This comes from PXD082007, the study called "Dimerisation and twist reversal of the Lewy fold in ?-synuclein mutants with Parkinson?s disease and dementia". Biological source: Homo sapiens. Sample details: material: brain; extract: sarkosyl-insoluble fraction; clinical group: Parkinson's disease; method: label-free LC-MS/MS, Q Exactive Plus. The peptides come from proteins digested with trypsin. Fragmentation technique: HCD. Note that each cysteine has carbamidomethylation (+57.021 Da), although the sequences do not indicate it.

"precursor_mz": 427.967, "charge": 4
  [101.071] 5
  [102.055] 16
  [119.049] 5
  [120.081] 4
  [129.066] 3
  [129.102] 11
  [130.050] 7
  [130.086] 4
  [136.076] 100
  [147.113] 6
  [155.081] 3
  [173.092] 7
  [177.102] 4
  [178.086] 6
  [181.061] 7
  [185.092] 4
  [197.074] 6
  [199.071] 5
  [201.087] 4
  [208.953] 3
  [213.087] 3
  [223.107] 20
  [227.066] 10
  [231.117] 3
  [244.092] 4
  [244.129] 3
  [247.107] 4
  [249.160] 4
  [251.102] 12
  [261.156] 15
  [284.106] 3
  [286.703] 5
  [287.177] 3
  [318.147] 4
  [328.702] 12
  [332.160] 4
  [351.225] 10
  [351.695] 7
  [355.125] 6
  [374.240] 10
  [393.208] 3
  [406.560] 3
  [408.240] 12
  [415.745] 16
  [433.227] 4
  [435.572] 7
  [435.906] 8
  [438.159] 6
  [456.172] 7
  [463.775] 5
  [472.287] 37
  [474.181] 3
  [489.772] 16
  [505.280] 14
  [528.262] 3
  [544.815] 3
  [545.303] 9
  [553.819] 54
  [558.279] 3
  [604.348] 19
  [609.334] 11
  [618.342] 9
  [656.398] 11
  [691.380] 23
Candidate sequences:
* EDQTEYLEERRIK: high, 99%
Mods: none | Elemental formula: C72H117N21O27 | Share of listed intensity explained: 52% | Cleavages seen: 7 of 12 | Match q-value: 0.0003 | Protein match: Heat shock protein HSP 90-alpha (HSP90AA1, P07900) | Residues: 192-204 | Measured neutral mass: 1707.839 Da | Residues whose order the peaks leave open: E1-T4, R10-I12
Assignments:
147.113  y1
286.703  y4^2+
351.225  y5^2+
415.745  y6^2+
472.287  y7^2+
553.819  y8^2+
618.342  y9^2+
474.181  b4
129.102  y1-H2O
130.086  y1-NH3
463.775  y7-NH3^2+
544.815  y8-H2O^2+
545.303  y8-NH3^2+
609.334  y9-H2O^2+
227.066  b2-H2O
355.125  b3-H2O
456.172  b4-H2O
102.055  a1
244.092  internal DQ
101.071  imm Q
136.076  imm Y